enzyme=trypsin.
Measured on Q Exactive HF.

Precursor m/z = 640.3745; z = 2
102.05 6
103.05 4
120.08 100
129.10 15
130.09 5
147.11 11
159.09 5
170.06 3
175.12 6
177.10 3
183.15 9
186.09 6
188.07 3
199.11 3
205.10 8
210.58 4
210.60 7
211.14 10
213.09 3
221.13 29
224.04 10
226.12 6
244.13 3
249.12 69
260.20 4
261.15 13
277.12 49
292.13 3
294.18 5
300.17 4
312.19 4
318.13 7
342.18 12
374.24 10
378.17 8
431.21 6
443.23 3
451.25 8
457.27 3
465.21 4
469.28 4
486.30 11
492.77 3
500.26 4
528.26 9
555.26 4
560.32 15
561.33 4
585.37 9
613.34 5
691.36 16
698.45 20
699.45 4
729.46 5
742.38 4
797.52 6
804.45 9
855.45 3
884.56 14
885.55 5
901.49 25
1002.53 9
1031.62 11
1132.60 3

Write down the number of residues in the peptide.
Residue count: 11.

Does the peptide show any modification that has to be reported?
No modifications to list.

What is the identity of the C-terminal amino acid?
Arginine (R)

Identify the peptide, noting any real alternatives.
TFFSVIVPLTR - high

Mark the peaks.
120.08,F immonium
175.12,y1+
183.15,int(PL-CO)
211.14,int(PL)
221.13,a2+
249.12,b2+
294.18,int(PLT-H2O)
312.19,int(PLT)
465.21,b4-H2O+
469.28,y4-NH3+
486.30,y4+
585.37,y5+
698.45,y6+
797.52,y7+
884.56,y8+
1031.62,y9+

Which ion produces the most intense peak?
The m/z 120.08 peak is F immonium, meaning the immonium ion of phenylalanine.

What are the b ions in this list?
b2.

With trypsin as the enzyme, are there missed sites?
Zero.